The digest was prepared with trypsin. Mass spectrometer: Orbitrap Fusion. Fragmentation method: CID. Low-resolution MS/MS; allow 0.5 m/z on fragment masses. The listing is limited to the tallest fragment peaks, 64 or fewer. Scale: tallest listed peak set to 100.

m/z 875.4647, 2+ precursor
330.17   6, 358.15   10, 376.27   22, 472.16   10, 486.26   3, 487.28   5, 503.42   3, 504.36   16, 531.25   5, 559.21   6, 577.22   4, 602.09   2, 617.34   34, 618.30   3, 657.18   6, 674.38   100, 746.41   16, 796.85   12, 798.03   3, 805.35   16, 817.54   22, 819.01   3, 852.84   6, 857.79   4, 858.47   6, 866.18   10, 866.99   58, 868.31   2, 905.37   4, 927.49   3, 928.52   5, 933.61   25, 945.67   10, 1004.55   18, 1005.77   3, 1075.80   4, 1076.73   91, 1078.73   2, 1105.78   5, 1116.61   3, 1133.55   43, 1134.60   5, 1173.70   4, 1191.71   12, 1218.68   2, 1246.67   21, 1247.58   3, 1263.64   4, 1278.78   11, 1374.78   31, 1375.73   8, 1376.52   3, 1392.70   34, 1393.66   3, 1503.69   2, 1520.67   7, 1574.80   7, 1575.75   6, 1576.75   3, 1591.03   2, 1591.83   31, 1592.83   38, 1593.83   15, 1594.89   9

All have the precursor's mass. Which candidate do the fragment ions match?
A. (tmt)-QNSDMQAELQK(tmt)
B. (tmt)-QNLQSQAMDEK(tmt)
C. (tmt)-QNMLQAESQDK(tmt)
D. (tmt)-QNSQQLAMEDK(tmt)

(tmt)-QNSDMQAELQK(tmt), option A.

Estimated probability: 99%
Assignments:
  376.27 y1
  504.36 y2
  617.34 y3
  746.41 y4
  817.54 y5
  945.67 y6
  1076.73 y7
  1191.71 y8
  1278.78 y9
  1392.70 y10
  358.15 b1
  472.16 b2
  559.21 b3
  674.38 b4
  805.35 b5
  933.61 b6
  1004.55 b7
  1133.55 b8
  1246.67 b9
  1374.78 b10
  486.26 y2-H2O
  487.28 y2-NH3
  927.49 y6-H2O
  928.52 y6-NH3
  1173.70 y8-H2O
  657.18 b4-NH3
  1116.61 b8-NH3
  330.17 a1
  531.25 a3
  1218.68 a9
  866.18 precursor-H2O++
  618.30 y3 13C
  1134.60 b8 13C
  1247.58 b9 13C
  1393.66 y10 13C